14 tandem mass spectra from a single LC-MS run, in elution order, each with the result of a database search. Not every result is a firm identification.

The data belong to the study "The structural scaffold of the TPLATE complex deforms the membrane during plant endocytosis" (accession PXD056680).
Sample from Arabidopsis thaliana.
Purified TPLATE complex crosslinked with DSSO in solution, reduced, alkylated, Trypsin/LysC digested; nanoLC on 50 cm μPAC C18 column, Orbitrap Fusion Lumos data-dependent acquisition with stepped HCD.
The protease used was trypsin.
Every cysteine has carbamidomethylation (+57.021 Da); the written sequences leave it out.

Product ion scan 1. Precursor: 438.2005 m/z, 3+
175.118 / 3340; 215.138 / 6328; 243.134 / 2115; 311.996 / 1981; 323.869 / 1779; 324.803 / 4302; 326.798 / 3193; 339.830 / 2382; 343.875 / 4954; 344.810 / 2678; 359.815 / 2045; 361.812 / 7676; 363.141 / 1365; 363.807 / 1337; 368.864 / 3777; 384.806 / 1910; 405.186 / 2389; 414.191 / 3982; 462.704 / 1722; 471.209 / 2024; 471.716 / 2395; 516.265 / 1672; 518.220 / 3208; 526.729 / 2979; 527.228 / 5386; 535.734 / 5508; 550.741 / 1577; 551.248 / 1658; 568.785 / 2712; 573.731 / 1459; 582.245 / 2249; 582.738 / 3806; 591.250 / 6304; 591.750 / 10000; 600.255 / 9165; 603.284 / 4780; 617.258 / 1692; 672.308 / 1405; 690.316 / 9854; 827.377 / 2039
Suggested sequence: LEENHSGNQER, firm, 99%
Chemical formula: C51H81N19O22
Intensity explained: 45%
Fragment assignments: 175.118 y1 | 215.138 a2 | 243.134 b2 | 405.186 y7-H2O 2+ | 414.191 y7 2+ | 462.704 y8-NH3 2+ | 471.209 y8 2+ | 526.729 y9-H2O 2+ | 535.734 y9 2+ | 591.250 y10-H2O 2+ | 600.255 y10 2+ | 603.284 y5 | 672.308 y6-H2O | 690.316 y6 | 827.377 y7

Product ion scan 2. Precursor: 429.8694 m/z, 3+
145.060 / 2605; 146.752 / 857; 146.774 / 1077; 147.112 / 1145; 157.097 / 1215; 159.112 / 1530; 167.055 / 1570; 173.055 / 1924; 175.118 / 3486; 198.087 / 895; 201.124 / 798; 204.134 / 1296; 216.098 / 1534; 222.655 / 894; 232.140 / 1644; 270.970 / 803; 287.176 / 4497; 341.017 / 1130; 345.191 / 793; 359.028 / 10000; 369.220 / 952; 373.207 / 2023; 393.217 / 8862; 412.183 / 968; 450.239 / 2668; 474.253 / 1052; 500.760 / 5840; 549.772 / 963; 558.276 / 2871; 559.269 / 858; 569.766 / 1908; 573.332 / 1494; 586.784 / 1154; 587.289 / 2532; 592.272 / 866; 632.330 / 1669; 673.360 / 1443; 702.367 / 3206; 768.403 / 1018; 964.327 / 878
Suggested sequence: DGDTNPDEIRR, firm, 99%
Chemical formula: C50H82N18O22
Intensity explained: 46%
Fragment assignments: 145.060 a2 | 173.055 b2 | 175.118 y1 | 198.087 internal TN-H2O | 216.098 internal TN | 222.655 y3 2+ | 287.176 y4 2+ | 393.217 y6 2+ | 450.239 y7 2+ | 500.760 y8 2+ | 558.276 y9 2+ | 586.784 y10 2+ | 768.403 y6-NH3

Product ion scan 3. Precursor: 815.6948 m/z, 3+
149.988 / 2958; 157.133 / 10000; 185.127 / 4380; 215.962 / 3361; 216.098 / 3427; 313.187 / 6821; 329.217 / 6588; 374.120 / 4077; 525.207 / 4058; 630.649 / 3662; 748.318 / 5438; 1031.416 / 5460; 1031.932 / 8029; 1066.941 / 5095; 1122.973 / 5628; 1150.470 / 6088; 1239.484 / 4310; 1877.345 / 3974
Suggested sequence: AIQASQQQSSHEAMETDNNNNK, tentative, 60%
Fragment assignments: 157.133 a2 | 185.127 b2 | 216.098 internal SQ | 313.187 b3 | 1031.416 y18 2+ | 1066.941 y19 2+ | 1150.470 y10

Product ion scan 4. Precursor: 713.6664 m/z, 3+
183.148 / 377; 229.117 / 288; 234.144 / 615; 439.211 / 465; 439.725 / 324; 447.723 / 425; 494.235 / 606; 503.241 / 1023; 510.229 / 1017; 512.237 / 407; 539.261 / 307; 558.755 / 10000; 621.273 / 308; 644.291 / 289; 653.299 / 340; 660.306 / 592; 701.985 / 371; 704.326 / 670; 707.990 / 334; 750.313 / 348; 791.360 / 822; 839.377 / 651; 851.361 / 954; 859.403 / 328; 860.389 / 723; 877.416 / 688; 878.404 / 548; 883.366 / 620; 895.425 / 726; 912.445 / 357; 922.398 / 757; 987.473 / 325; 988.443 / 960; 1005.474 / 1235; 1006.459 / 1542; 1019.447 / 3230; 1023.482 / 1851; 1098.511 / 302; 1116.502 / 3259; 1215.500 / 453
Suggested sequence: QLLDHGGSSQPPATEEEESK, good, 90%
Chemical formula: C88H139N25O37
Intensity explained: 76%
Fragment assignments: 229.117 internal LD | 234.144 y2 | 439.211 b9-H2O 2+ | 503.241 b10-H2O 2+ | 510.229 y9 2+ | 558.755 y10 2+ | 621.273 y5 | 707.990 p-NH3 3+ | 750.313 y6 | 791.360 b8-NH3 | 851.361 y7 | 877.416 b9-H2O | 878.404 b9-NH3 | 895.425 b9 | 922.398 y8 | 1005.474 b10-H2O | 1006.459 b10-NH3 | 1019.447 y9 | 1023.482 b10 | 1116.502 y10

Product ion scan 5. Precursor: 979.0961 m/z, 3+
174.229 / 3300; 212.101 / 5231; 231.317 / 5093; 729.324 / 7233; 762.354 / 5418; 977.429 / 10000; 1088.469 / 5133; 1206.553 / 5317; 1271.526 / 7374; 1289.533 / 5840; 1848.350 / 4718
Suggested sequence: LDHDFTTNNSGSPNTQTQSQEEQNSR, tentative, 60%
Fragment assignments: 729.324 b6 | 977.429 y8 | 1088.469 y9-NH3 | 1206.553 y10 | 1271.526 b12-H2O | 1289.533 b12

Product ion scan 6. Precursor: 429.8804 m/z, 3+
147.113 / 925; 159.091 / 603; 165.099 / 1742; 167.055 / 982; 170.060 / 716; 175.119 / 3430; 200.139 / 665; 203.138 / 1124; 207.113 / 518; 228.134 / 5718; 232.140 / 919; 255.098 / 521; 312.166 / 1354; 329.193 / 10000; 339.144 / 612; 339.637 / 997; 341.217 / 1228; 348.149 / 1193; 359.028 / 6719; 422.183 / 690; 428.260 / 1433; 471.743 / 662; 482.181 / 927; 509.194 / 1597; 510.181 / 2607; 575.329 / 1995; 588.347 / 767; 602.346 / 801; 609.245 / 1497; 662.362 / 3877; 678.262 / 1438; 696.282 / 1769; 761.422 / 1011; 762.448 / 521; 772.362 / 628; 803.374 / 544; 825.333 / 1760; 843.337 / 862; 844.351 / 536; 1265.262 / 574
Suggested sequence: QCTHVSFVPGR, firm, 99%
Chemical formula: C55H86N18O16S
Intensity explained: 50%
Fragment assignments: 165.099 y3 2+ | 175.119 y1 | 232.140 y2 | 255.098 b4-H2O 2+ | 312.166 y3-NH3 | 329.193 y3 | 348.149 b6-H2O 2+ | 428.260 y4 | 509.194 b4-H2O | 575.329 y5 | 609.245 b5-NH3 | 662.362 y6 | 696.282 b6-NH3 | 761.422 y7 | 843.337 b7-NH3

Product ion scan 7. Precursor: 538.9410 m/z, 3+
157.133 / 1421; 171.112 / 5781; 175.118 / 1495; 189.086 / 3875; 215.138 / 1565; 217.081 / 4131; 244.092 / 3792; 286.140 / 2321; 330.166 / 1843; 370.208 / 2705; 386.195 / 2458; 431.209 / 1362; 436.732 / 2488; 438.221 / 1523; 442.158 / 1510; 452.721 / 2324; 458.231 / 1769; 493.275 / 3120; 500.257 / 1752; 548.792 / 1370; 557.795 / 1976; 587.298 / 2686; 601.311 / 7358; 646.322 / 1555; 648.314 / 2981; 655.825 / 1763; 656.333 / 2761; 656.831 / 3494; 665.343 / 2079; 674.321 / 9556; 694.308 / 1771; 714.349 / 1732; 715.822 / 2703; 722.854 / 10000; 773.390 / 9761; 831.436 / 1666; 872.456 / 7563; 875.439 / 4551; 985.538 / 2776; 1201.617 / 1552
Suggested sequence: GLDQSEIVVSSHSTR, firm, 99%
Chemical formula: C66H111N21O26
Intensity explained: 70%
Fragment assignments: 171.112 b2 | 175.118 y1 | 189.086 internal ST | 217.081 internal SE | 244.092 internal DQ | 286.140 b3 | 330.166 internal SEI | 436.732 y8 2+ | 493.275 y9 2+ | 500.257 y4 | 548.792 y10-H2O 2+ | 557.795 y10 2+ | 601.311 y11 2+ | 656.333 y12-H2O 2+ | 656.831 y12-NH3 2+ | 665.343 y12 2+ | 674.321 y6 | 722.854 y13 2+ | 773.390 y7 | 872.456 y8 | 985.538 y9 | 1201.617 y11

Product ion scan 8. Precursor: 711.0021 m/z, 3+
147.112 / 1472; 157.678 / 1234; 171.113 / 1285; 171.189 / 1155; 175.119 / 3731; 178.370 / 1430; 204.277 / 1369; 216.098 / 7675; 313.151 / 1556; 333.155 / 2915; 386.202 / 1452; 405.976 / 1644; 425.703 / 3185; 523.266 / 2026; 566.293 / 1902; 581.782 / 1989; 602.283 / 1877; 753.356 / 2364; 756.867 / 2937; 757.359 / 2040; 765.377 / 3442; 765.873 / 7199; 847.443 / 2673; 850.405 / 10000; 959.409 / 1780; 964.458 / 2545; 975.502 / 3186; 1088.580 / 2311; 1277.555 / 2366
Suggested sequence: SQVTGEPGVGGPTNPTESFNR, good, 90%
Chemical formula: C89H139N27O34
Intensity explained: 55%
Fragment assignments: 175.119 y1 | 216.098 b2 | 313.151 internal PTN | 386.202 internal QVTG | 425.703 y7 2+ | 523.266 y4 | 581.782 y10 2+ | 602.283 b6 | 753.356 y6 | 756.867 y15-NH3 2+ | 765.377 y15 2+ | 850.405 y7 | 964.458 y8

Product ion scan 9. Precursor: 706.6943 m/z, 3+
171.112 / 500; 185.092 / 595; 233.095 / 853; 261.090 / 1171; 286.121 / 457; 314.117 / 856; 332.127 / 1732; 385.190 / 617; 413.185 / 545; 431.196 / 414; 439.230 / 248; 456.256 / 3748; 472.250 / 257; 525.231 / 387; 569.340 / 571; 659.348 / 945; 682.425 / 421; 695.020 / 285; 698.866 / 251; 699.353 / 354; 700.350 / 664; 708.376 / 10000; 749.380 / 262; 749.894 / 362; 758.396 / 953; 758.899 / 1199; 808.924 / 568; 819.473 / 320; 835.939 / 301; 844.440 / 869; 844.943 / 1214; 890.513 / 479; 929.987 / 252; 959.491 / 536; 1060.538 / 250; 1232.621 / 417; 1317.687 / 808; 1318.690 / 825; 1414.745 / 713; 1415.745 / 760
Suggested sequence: EMAVATTPPSQDAHLLPPSR, firm, 99%
Chemical formula: C91H148N26O30S
Intensity explained: 60%
Fragment assignments: 171.112 internal AV | 185.092 internal PS | 233.095 a2 | 261.090 b2 | 314.117 b3-H2O | 332.127 b3 | 413.185 b4-H2O | 431.196 b4 | 439.230 y4-NH3 | 456.256 y4 | 525.231 internal PPSQD | 569.340 y5 | 659.348 y12 2+ | 682.425 y6 | 698.866 y13-H2O 2+ | 699.353 y13-NH3 2+ | 758.396 y14 2+ | 758.899 y14 2+ isotope | 808.924 y15 2+ | 819.473 y7 | 844.440 y16 2+ | 844.943 y16 2+ isotope | 890.513 y8 | 1317.687 y12 | 1318.690 y12 isotope | 1414.745 y13 | 1415.745 y13 isotope

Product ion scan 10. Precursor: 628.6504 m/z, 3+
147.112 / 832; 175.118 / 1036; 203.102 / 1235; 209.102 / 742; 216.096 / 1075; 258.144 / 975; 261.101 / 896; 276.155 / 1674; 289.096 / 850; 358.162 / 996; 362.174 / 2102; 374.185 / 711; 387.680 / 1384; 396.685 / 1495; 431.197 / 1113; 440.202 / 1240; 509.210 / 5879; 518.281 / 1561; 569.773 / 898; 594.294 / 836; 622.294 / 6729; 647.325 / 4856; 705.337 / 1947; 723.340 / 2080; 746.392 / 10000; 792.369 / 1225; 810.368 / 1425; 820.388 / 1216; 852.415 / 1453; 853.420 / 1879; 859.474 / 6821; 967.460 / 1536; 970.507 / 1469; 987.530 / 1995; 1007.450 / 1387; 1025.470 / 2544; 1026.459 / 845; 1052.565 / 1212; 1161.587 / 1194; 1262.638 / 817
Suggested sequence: AHDNAITSSQLVEEIEK, firm, 99%
Chemical formula: C79H130N22O31
Intensity explained: 81%
Fragment assignments: 147.112 y1 | 209.102 b2 | 216.096 internal SQ | 258.144 y2-H2O | 276.155 y2 | 358.162 internal VEE | 362.174 b7 2+ | 396.685 b8-H2O 2+ | 440.202 b9-H2O 2+ | 509.210 b5 | 518.281 y4 | 569.773 b11 2+ | 594.294 a6 | 622.294 b6 | 647.325 y5 | 705.337 b7-H2O | 723.340 b7 | 746.392 y6 | 792.369 b8-H2O | 810.368 b8 | 859.474 y7 | 970.507 y8-NH3 | 987.530 y8 | 1007.450 b10-H2O | 1025.470 b10 | 1161.587 y10 | 1262.638 y11

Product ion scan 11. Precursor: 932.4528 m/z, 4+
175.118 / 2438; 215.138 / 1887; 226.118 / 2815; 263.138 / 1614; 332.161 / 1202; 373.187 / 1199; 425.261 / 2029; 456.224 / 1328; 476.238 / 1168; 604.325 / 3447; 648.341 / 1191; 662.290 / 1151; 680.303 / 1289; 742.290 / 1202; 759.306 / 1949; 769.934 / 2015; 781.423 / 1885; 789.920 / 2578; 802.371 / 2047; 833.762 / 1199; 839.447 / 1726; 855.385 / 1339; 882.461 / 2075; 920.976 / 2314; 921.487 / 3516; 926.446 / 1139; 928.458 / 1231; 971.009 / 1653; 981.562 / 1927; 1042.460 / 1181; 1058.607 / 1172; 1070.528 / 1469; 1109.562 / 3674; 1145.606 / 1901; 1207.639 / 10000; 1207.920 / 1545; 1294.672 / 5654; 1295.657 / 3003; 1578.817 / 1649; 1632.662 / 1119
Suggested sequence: ELSNEDAPENNPQFTTVYVGNLSPEVTQLDLHR, good, 90%
Chemical formula: C161H248N44O58
Intensity explained: 54%
Fragment assignments: 175.118 y1 | 215.138 a2 | 226.118 internal PQ | 263.138 internal VY | 373.187 internal PQF | 425.261 y3 | 604.325 y10 2+ | 680.303 internal PENNPQ | 742.290 b7-NH3 | 759.306 b7 | 781.423 y6 | 789.920 y14 2+ | 839.447 y15 2+ | 920.976 y16 2+ | 1207.639 y10 | 1294.672 y11 | 1578.817 y14

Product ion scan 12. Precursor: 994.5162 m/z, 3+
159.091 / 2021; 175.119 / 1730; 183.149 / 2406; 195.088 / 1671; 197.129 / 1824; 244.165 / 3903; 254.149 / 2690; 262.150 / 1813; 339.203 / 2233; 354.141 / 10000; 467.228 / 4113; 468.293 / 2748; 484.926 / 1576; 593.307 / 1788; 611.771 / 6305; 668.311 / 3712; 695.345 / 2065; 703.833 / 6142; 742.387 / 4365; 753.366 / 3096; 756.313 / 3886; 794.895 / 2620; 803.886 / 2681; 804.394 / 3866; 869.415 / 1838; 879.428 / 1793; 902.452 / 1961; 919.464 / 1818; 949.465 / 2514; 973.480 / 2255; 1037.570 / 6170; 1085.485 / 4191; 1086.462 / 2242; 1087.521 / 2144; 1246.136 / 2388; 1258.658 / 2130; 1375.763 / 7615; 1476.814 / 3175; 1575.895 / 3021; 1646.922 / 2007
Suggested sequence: SEHISSDTEVHLAVTPLQPVVFFGFPK, good, 90%
Chemical formula: C139H209N33O40
Intensity explained: 69%
Fragment assignments: 197.129 internal PV | 244.165 y2 | 339.203 internal PLQ | 354.141 b3 | 467.228 b4 | 611.771 b11 2+ | 668.311 b12 2+ | 703.833 b13 2+ | 742.387 y6 | 753.366 b14 2+ | 756.313 b7 | 794.895 b15-H2O 2+ | 803.886 b15 2+ | 804.394 b15 2+ isotope | 1037.570 y9 | 1085.485 b10 | 1258.658 b23-H2O 2+ | 1375.763 y12 | 1476.814 y13 | 1575.895 y14 | 1646.922 y15

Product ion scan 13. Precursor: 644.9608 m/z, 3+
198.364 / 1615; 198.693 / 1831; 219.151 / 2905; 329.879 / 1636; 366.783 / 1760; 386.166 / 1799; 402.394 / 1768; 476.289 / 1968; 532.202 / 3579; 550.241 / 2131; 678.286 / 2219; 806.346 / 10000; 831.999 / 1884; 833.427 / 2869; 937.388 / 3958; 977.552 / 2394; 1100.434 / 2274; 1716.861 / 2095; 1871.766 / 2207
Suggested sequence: FGLECIIYMGAQDMER, good, 90%
Chemical formula: C83H129N21O26S3
Intensity explained: 42%
Fragment assignments: 678.286 y5 | 806.346 y7 | 833.427 b7 | 937.388 y8 | 1100.434 y9

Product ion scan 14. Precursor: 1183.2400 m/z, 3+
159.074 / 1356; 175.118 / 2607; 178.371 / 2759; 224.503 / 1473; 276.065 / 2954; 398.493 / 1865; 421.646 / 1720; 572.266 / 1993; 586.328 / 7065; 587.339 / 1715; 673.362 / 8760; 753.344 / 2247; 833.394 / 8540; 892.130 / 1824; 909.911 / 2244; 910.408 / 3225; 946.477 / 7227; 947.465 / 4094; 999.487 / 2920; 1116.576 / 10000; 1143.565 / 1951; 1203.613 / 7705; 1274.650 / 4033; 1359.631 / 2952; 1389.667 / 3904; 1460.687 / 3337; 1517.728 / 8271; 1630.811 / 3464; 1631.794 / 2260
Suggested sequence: FVPNQEGNICTVCDLAVIGADASGLLCSPSQVR, good, 90%
Chemical formula: C149H243N43O51S3
Intensity explained: 70%
Fragment assignments: 175.118 y1 | 276.065 internal CD | 586.328 y5 | 673.362 y6 | 833.394 y7 | 946.477 y8 | 999.487 b9 | 1116.576 y10 | 1203.613 y11 | 1274.650 y12 | 1359.631 b12 | 1389.667 y13 | 1517.728 y15 | 1630.811 y16